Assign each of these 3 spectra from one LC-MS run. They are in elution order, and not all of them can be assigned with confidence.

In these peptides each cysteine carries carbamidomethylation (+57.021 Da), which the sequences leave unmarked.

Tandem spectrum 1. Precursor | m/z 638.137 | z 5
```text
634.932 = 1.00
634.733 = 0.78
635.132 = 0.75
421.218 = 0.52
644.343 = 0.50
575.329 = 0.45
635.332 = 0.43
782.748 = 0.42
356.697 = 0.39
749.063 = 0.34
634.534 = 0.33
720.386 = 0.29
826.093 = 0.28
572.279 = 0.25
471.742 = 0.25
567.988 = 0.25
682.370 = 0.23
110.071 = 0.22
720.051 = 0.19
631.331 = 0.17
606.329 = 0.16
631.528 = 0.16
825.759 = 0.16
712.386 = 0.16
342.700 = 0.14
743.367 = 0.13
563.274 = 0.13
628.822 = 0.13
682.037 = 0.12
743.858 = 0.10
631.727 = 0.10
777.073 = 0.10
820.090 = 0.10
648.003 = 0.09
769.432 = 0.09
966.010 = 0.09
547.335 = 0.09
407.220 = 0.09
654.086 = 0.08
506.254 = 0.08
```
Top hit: RLTGFHETSNINDFSAGVANRSASIRIPR
Confidence: 0.90
Calculated monoisotopic mass: 3185.6442 Da
Bond coverage: 9 of 28
Protein's organism: Homo sapiens
Neutral mass: 3185.649 Da
Fragment matches:
- imm(H), 110.071
- b6^2, 356.697
- b7^2, 421.218
- b8^2, 471.742
- b9-H2O^2, 506.254
- a5, 547.335
- b10-H2O^2, 563.274
- y16^3, 567.988
- b10^2, 572.279
- b5, 575.329
- y17^3, 606.329
- b11^2, 628.822
- prec-H2O^5, 634.534
- prec-NH3^5, 634.733
- prec-NH3^5+i, 634.932
- prec-NH3^5+2i, 635.132
- prec-NH3^5+3i, 635.332
- y18^3, 644.343
- y19^3, 682.037
- y19^3+i, 682.370
- b6, 712.386
- y20^3, 720.051
- y20^3+i, 720.386
- y21^3, 749.063
- y15-NH3^2, 769.432
- y22^3, 782.748
- y23^3, 825.759
- y23^3+i, 826.093
- y18^2, 966.010

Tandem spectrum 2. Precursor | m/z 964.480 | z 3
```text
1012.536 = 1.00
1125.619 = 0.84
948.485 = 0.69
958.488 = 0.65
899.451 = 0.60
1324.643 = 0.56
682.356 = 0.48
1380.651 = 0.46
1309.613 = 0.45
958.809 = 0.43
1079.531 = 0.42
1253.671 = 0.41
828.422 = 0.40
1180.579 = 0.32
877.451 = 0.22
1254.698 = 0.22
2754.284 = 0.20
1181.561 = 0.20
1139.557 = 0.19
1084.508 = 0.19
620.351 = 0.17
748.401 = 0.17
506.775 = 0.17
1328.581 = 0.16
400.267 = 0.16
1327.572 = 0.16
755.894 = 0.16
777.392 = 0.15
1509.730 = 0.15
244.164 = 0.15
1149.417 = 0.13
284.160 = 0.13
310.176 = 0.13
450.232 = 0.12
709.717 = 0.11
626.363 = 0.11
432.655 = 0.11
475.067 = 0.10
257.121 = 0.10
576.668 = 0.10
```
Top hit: RVEQLSDALLQQEAETMAEQGYRPK selected as M+1
Confidence: 0.85
Calculated monoisotopic mass: 2889.4291 Da
Bond coverage: 16 of 24
Protein's organism: Homo sapiens
Neutral mass: 2890.418 Da (M+1 peak)
Fragment matches:
- y2, 244.164
- internal QQ, 257.121
- y3, 400.267
- b8^2, 450.232
- b9^2, 506.775
- y5, 620.351
- b5, 626.363
- y6, 748.401
- b13^2, 755.894
- b7, 828.422
- y7, 877.451
- b8, 899.451
- y8, 948.485
- prec-NH3^3, 958.488
- b9, 1012.536
- y9, 1079.531
- b10, 1125.619
- y10, 1180.579
- b11, 1253.671
- y11, 1309.613
- y12, 1380.651

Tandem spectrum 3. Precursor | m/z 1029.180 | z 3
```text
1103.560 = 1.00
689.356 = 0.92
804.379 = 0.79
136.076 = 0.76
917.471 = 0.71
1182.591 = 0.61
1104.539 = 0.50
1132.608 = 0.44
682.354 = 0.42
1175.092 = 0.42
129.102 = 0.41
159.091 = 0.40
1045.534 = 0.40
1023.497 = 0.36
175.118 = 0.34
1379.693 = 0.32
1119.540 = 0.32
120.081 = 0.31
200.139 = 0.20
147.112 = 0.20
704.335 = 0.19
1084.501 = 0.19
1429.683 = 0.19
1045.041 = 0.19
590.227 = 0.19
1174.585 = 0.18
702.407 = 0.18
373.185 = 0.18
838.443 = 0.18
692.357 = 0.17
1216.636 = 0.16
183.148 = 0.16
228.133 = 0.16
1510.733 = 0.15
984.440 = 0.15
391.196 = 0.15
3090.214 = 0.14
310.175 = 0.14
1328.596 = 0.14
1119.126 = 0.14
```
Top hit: QVYMSLPQGEKVQAM[Oxidation]YIWIDGTGEGLR
Confidence: 0.60
Close rivals: QVYM[Oxidation]SLPQGEKVQAMYIWIDGTGEGLR [0.30]
These differ only in where the modification sits.
Protein's organism: Homo sapiens
Neutral mass: 3084.518 Da
Fragment matches for the first candidate:
- imm(Y), 136.076
- imm(W), 159.091
- y1, 175.118
- a2, 200.139
- b2, 228.133
- b3-H2O, 373.185
- b3, 391.196
- y7, 689.356
- b6-H2O, 704.335
- y8, 804.379
- y9, 917.471
- prec-NH3^3, 1023.497
- y10, 1103.560
- y21^2, 1182.591
- y11, 1216.636
- y12, 1379.693
- y25^2, 1429.683

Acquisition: The sample originates from Homo sapiens. The enzyme used for digestion was trypsin. Fragmentation = HCD.